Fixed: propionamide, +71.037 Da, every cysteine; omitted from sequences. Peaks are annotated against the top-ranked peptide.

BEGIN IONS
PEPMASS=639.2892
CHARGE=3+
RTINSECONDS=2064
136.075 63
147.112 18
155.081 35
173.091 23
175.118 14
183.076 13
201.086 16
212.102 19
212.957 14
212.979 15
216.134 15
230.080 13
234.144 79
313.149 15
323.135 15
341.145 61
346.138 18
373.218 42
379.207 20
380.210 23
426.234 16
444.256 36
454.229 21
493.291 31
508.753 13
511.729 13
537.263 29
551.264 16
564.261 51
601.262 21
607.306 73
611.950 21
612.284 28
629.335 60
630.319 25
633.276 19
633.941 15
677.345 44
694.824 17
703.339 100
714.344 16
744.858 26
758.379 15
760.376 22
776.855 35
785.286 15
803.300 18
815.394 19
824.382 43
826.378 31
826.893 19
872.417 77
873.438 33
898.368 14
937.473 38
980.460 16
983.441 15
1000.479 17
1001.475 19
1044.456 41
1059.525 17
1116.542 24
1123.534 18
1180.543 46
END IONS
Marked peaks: no assignments
Proposed peptide: no peptide assigned

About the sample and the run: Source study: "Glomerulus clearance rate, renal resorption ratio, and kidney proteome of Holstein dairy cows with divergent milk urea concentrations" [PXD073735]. Organism(s): Bos taurus. The sample: strain: German Holstein; material: kidney cortex and medulla; medium: total mixed ration, 15% crude protein. Proteins were proteolysed with trypsin. Data were collected on Q Exactive HF.